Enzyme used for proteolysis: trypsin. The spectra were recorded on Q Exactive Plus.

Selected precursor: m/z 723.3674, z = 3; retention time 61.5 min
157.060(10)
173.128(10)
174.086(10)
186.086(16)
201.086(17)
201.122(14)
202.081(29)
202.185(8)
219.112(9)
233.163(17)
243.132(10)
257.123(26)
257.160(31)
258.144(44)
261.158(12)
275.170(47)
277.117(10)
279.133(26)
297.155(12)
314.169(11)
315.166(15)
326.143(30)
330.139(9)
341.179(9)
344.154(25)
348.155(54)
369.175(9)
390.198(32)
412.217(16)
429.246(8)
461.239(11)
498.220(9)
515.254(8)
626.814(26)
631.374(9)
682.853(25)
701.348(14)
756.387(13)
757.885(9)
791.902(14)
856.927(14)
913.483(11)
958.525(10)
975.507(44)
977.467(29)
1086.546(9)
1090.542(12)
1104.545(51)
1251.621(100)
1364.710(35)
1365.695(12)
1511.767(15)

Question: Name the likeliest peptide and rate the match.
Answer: AANSLEAFIFETQDKLDQK
Match probability: 99%

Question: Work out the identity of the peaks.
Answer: y10 at 1251.621, int. EAF at 348.155, y9 at 1104.545, y2 at 275.170, y8 at 975.507, y2-NH3 at 258.144, y11 at 1364.710, y3 at 390.198, y2-H2O at 257.160, b4-H2O at 326.143, int. NS at 202.081, b3 at 257.123, y11++ at 682.853, b4 at 344.154, int. EA at 201.086, int. FI-CO at 233.163, int. AN at 186.086, y12 at 1511.767, int. NSL at 315.166, int. SL at 201.122, y13++ at 791.902, y12++ at 756.387, int. FI at 261.158, int. NSL-H2O at 297.155, int. LEA at 314.169, int. LEAF at 461.239, int. FE at 277.117, int. SL-CO at 173.128, int. LE at 243.132, int. NS-CO at 174.086, y9-H2O at 1086.546, y5 at 631.374, int. AF at 219.112

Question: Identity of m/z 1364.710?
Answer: The ion y11 accounts for m/z 1364.710: the last 11 residues (IFETQDKLDQK), charge 1+.